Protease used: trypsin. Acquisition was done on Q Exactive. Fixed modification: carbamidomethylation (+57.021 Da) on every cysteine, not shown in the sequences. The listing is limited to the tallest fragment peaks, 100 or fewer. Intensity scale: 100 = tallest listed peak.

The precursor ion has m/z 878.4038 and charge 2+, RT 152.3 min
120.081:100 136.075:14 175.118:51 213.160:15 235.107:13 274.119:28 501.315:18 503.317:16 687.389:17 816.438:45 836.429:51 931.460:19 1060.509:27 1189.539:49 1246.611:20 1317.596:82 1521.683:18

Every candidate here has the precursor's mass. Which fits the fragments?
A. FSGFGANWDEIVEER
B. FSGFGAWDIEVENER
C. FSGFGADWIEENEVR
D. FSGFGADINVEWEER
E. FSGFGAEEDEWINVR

E, that is, FSGFGAEEDEWINVR. Totals of matched b and y ions: 5 for A, 5 for B, 5 for C, 5 for D and 10 for E.

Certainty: very strong
Peak identities: 120.081: F immonium | 175.118: y1 | 235.107: b2 | 274.119: b3-H2O | 501.315: y4 | 687.389: y5 | 816.438: y6 | 931.460: y7 | 1060.509: y8 | 1189.539: y9 | 1317.596: y11 | 1521.683: y13